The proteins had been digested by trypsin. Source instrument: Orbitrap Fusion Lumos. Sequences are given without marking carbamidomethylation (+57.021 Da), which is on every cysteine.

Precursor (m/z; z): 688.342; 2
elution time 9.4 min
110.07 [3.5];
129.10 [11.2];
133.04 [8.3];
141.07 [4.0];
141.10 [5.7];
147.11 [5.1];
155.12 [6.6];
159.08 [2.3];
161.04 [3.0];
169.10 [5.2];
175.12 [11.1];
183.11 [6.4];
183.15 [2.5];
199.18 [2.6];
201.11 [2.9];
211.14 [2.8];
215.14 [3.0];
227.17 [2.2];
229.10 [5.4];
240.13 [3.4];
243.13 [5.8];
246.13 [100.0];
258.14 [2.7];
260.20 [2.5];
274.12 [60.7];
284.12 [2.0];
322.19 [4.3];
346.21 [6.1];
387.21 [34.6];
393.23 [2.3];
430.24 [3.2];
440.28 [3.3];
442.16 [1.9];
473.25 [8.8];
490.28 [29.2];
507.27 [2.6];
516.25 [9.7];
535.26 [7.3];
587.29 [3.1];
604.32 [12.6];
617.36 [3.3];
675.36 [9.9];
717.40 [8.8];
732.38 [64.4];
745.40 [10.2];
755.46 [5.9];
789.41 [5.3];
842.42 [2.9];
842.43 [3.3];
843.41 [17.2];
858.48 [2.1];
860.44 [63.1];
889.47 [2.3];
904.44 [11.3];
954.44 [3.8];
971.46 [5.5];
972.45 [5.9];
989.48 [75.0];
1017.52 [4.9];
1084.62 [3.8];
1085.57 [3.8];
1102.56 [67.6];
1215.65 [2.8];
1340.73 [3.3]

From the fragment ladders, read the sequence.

At charge 2+, a precursor m/z of 688.342 gives a neutral mass of 1374.669 Da.

y series, C-terminal residue first, counted from water plus a proton (19.018):
y1 175.12: +156.10 = R
y2 322.19: +147.07 = F
y3 393.23: +71.04 = A
y4 490.28: +97.05 = P
y5 604.32: +114.04 = N
y6 675.36: +71.04 = A
y7 732.38: +57.02 = G
y8 860.44: +128.06 = Q
y9 989.48: +129.04 = E
y10 1102.56: +113.08 = L/I
y11 1215.65: +113.09 = L/I
Whole peptide (MH+) minus the last y ion: 160.03 = C(+57.02)

The b series goes from the N-terminus, and its starting value is a proton (1.007):
b2 274.12: +273.11 = a gap that may be C(+57.02) + L/I, or S + W (this step gives no order)
b3 387.21: +113.09 = L/I
b4 516.25: +129.04 = E

Record: peptide CLLEQGANPAFR, matched; mass 1374.671 Da, calculated. Caveat: nothing in these steps tells L from I.

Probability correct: 99%
Peak labels:
| m/z | ion |
|---|---|
| 133.04 | a1 |
| 141.10 | int(PA-CO) |
| 169.10 | int(PA) |
| 175.12 | y1 |
| 199.18 | int(LL-CO) |
| 215.14 | int(LE-CO) |
| 227.17 | int(LL) |
| 243.13 | int(LE) |
| 246.13 | a2 |
| 274.12 | b2 |
| 322.19 | y2 |
| 387.21 | b3 |
| 393.23 | y3 |
| 473.25 | y4-NH3 |
| 490.28 | y4 |
| 516.25 | b4 |
| 587.29 | y5-NH3 |
| 604.32 | y5 |
| 675.36 | y6 |
| 732.38 | y7 |
| 843.41 | y8-NH3 |
| 860.44 | y8 |
| 972.45 | y9-NH3 |
| 989.48 | y9 |
| 1102.56 | y10 |
| 1215.65 | y11 |